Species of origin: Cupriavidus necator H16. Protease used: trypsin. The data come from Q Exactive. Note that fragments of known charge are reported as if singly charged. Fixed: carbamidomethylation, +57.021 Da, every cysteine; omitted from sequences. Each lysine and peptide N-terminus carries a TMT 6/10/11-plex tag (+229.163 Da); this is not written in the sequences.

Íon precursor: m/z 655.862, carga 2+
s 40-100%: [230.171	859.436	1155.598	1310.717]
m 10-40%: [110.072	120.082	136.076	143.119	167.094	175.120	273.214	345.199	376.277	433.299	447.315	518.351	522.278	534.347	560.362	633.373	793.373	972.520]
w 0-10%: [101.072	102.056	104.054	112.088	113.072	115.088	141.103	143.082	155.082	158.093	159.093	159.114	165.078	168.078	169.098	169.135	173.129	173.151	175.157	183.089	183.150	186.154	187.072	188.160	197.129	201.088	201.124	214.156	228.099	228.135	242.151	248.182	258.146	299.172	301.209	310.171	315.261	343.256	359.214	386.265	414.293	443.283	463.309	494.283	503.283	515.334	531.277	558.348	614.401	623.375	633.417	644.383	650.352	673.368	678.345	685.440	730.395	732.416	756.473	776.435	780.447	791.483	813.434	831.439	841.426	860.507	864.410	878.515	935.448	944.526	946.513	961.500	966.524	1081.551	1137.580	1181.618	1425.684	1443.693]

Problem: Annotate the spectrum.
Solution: 376.28 is y1; 447.32 is y2; 518.35 is y3; 633.37 is y4; 780.45 is y5; 966.52 is y6; 345.20 is b1; 531.28 is b2; 678.35 is b3; 793.37 is b4; 864.41 is b5; 935.45 is b6; 503.28 is a2; 650.35 is a3; 1310.72 is prec; 120.08 is imm(F); 159.09 is imm(W); 230.17 is cleaved tag

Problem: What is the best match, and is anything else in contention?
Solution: DWFDAAK
Match confidence: 0.99